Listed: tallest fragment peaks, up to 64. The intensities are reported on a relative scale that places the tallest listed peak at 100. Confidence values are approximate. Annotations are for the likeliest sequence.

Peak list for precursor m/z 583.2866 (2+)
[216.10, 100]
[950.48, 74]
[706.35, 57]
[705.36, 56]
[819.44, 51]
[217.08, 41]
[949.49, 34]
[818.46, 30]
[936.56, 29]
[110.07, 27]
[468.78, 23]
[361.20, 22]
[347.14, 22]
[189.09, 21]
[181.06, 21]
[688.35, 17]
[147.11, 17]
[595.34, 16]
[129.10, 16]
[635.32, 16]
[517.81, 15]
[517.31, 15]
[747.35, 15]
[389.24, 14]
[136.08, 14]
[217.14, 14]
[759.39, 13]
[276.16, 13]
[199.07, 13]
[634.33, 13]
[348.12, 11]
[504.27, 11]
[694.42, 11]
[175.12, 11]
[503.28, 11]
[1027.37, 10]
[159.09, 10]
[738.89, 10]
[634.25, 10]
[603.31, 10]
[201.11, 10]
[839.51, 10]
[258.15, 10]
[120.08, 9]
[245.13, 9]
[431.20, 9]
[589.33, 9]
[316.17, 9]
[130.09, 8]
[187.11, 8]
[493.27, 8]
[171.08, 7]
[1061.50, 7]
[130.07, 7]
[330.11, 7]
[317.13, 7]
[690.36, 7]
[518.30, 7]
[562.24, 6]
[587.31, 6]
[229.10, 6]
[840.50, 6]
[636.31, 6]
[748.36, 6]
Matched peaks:
* 147.11 = y1
* 276.16 = y2
* 389.24 = y3
* 504.27 = y4
* 706.35 = y6
* 819.44 = y7
* 950.48 = y8
* 216.10 = b2
* 347.14 = b3
* 129.10 = y1-18
* 130.09 = y1-17
* 258.15 = y2-18
* 1061.50 = y9-17
* 199.07 = b2-17
* 330.11 = b3-17
* 316.17 = int MLA
* 431.20 = int LAMN(+0.98)
First choice: SQMLAMN(+0.98)IEK
Posterior probability: 70%
Next best: SQ(+0.98)MLAMNIEK, probability 25%
Protein's organism: Homo sapiens

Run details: Sample from Homo sapiens. Digestion of the proteins employed trypsin. Fragmentation was done with HCD.